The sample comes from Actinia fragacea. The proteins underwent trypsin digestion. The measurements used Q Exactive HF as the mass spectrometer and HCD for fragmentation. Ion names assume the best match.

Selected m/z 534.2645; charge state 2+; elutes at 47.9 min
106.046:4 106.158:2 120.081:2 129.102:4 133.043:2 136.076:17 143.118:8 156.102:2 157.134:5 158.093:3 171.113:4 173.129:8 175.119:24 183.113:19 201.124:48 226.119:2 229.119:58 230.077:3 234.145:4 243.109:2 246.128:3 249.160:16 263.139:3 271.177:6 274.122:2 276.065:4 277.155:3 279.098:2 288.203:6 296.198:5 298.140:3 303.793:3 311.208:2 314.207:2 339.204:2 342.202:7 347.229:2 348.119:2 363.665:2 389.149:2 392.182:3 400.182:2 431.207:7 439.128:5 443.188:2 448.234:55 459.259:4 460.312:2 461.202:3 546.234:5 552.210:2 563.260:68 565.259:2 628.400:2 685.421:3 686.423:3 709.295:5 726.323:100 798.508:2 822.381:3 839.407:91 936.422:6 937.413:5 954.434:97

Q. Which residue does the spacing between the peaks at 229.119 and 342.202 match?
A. The distance between the peaks is 113.083, which fits the residue mass of leucine or isoleucine (L/I), 113.084.

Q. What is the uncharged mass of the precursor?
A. 1066.514 Da, which is the difference m/z − 1.00728 multiplied by 2.

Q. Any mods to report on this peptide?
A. Yes. Present: carbamidomethylation on C6.

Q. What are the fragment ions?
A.
y(5)	726.323
y(7)	954.434
y(6)	839.407
y(4)	563.260
b(2)	229.119
y(3)	448.234
a(2)	201.124
y(1)	175.119
Y immonium	136.076
int(LY-CO)	249.160
b(3)	342.202
y(3)-NH3	431.207
y(7)-H2O	936.422
y(2)-NH3	271.177
y(2)	288.203
int(YDC(cam))	439.128
y(4)-NH3	546.234
y(7)-NH3	937.413
y(5)-NH3	709.295
int(DC(cam))	276.065
int(DLY)	392.182
int(C(cam)I-CO)	246.128
y(6)-NH3	822.381
int(LY)	277.155
y(1)-NH3	158.093
int(DC(cam)I)	389.149
int(C(cam)I)	274.122
int(YD)	279.098
a(3)	314.207
int(LYDC(cam))	552.210
C(cam) immonium	133.043
y(5)++	363.665

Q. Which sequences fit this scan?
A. IDLYDC(cam)IR
Certainty: 0.90
Close rivals: IDLYDC(cam)LR 0.10

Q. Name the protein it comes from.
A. Uncharacterized protein LOC116303925 (LOC116303925, A0A6P8IT01, Actinia tenebrosa), residues 139 to 146; number of other genes with the same peptide: 1.

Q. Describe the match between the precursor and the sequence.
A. By calculation the m/z is 534.2631, which means an error of +2.5 ppm.

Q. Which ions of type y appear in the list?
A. y1, y2, y3, y4, y5, y6 and y7.